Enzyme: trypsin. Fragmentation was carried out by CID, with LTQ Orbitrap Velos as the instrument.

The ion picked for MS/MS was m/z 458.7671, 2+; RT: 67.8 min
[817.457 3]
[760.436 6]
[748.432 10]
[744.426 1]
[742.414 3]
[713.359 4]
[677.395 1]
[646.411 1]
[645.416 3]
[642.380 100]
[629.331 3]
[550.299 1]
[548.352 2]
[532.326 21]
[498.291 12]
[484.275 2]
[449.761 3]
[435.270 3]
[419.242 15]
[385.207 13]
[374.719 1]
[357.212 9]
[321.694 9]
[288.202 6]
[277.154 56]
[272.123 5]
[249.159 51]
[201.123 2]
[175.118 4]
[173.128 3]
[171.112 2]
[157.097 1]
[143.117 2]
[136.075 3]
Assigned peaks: 175.118 = y1 +R | 288.202 = y2 +L | 419.242 = y3 +M | 532.326 = y4 +L | 645.416 = y5 +I | 760.436 = y6 +D | 817.457 = y7 +G | 157.097 = b2 +VG | 272.123 = b3 +D | 385.207 = b4 +I | 498.291 = b5 +L | 629.331 = b6 +M | 742.414 = b7 +L | 357.212 = a4 | 449.761 = parent-H2O^2
First choice: VGDILMLR
Posterior probability: 99%
Alternatives: none
Chemical formula: C40H73N11O11S
Calculated mass: 915.5212 Da
Mass error: -1.7 ppm
Explained intensity: 30%
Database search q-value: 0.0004